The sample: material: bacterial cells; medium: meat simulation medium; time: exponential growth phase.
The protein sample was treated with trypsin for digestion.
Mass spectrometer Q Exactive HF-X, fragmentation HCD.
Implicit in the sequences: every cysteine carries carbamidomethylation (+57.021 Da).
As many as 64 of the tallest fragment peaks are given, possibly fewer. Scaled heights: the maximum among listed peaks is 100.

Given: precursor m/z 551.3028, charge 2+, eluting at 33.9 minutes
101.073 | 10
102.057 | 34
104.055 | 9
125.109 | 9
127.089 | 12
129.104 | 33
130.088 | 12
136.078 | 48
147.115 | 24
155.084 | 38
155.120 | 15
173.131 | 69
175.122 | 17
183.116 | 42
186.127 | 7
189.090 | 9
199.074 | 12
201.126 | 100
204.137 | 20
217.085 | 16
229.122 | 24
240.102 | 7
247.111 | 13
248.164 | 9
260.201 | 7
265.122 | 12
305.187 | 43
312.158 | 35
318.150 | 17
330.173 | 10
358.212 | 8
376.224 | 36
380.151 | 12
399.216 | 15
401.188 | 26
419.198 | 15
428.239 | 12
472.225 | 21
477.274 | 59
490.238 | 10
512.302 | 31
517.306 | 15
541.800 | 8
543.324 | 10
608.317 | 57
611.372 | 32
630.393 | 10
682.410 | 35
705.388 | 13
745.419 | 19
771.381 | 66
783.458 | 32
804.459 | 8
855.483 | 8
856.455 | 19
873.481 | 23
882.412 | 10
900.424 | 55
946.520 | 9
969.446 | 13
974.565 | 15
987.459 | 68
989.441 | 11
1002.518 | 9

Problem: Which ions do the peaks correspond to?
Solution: 101.073 -> imm. Q | 102.057 -> imm. E | 129.104 -> y1-H2O | 130.088 -> y1-NH3 | 147.115 -> y1 | 201.126 -> a2 | 229.122 -> b2 | 260.201 -> y2 | 428.239 -> y7-H2O++ | 517.306 -> y4 | 630.393 -> y5 | 745.419 -> y6 | 856.455 -> y7-NH3 | 873.481 -> y7 | 1002.518 -> y8

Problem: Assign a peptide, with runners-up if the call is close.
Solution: VEQDIEQIK - 0.99
Probable second peptide in the scan: LSEYMTATGK [z=2] - 204.137 -> y2 | 305.187 -> y3 | 330.173 -> b3 | 376.224 -> y4 | 477.274 -> y5 | 608.317 -> y6 | 771.381 -> y7 | 900.424 -> y8 | 987.459 -> y9